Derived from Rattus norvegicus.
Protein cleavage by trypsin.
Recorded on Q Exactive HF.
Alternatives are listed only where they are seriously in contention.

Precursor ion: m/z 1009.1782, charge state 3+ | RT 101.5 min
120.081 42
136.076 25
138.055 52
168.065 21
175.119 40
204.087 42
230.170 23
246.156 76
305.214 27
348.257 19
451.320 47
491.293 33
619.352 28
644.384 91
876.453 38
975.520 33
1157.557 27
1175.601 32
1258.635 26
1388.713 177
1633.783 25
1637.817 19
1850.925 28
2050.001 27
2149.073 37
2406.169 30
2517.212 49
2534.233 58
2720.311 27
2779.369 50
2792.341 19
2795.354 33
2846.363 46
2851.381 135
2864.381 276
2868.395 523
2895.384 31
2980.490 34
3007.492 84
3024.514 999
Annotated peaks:
  175.119 y1
  246.156 y2
  644.384 y5
  1388.713 y12
  1850.925 y16
  491.293 b1
  619.352 b2
  876.453 b4
  975.520 b5
  1175.601 b7
  1637.817 b11
  1157.557 y10-NH3
  1633.783 y14-NH3
  2517.212 y22-H2O
  1258.635 b8-H2O
  120.081 imm F
  305.214 tag ion
Peptide matches:
  (tmtpro)-WQQEVAETVFDTINAETDRLEAR (confidence 0.90)
PTMs: a TMTpro tag on the N-terminus; Formula: C125[13C]7H206N34[15N]2O45; Calculated mass: 3024.5113 Da; Precursor error: +0.5 ppm; Backbone bonds with an ion: 9 of 22; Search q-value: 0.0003; Organism: Rattus norvegicus; Order not fixed by the main ion series: Q3-E4, A6-E7, T8-D11, T12-D18, R19-E21